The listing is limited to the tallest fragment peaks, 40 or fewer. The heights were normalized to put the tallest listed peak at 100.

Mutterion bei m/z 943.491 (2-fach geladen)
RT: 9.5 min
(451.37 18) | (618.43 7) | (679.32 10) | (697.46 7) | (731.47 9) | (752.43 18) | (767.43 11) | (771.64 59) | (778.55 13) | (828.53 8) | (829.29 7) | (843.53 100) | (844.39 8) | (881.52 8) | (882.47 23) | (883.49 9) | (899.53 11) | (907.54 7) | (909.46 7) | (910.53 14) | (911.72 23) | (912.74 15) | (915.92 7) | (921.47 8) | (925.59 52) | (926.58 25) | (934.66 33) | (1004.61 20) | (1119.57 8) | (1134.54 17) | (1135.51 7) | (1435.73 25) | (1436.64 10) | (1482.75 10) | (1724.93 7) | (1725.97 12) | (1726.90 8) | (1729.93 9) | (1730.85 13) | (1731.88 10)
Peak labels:
451.37	y1 +K[+304.2071]
752.43	y4 +SVD
1004.61	y6 +HD
1119.57	y7 +D
1482.75	y10 +TFD
767.43	b4
882.47	b5 +D
1134.54	b7 +HD
1435.73	b10 +SVD
934.66	p-H2O++
883.49	b5 M+1
1135.51	b7 M+1
1436.64	b10 M+1
Best candidate: [+304.2071]-VTFDDHDSVDK[+304.2071]
Estimated confidence: near certain
Mods: a TMTpro tag on the N-terminus and a TMTpro tag on K11; Molecular formula: C70[13C]14H130N16[15N]4O28; Explained intensity: 31%; Bonds covered: 5 of 10; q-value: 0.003; Precursor neutral mass: 1884.967 Da; Residues whose order the peaks leave open: T2-D4, H6-D7, S8-D10

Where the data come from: Sample origin: Homo sapiens. Sample conditions: strain: HEK293T; material: cultured cells; extract: AHA-labelled newly synthesized proteins, streptavidin enrichment. The enzyme used for digestion was trypsin. Tandem mass spectra were obtained on Orbitrap Fusion Lumos by means of CID fragmentation. Expect fragment mass errors of up to 0.5 m/z.